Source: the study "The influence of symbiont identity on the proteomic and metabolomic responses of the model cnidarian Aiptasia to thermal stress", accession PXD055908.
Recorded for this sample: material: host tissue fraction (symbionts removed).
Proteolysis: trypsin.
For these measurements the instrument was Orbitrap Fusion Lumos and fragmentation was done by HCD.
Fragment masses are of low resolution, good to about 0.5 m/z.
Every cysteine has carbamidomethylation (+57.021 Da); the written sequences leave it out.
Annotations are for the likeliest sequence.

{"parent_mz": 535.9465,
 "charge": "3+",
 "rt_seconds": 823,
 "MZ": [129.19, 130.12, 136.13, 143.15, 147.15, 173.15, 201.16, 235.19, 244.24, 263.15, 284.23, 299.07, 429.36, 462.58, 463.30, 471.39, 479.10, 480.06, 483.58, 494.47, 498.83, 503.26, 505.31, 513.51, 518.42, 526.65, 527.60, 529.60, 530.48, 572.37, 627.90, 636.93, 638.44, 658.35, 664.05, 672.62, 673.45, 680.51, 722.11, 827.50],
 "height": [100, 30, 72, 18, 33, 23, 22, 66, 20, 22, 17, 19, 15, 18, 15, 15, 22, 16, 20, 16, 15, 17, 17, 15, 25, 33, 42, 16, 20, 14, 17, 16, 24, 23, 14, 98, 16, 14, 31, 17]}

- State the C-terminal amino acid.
  It is lysine (K).

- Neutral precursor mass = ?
  Take the m/z, subtract 1.00728, multiply what remains by 3, and you get 1604.818 Da.

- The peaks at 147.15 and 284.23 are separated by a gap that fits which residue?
  Between the peaks lies a gap of 137.08, matching histidine (H), for which the residue mass is 137.06.

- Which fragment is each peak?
  147.15 → y1
284.23 → y2
638.44 → y5
498.83 → y8++
572.37 → y9++
636.93 → y10++
672.62 → y11++
722.11 → y12++
263.15 → b2
463.30 → b4
129.19 → y1-H2O
235.19 → a2
136.13 → Imm-Y

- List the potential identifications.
  #1 YVAEFTKEPEKHK | 0.99

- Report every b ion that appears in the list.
  b2 and b4.

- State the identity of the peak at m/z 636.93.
  Ion: y10++. m/z: 636.93. Corresponds to the last 10 residues (EFTKEPEKHK), charge 2+.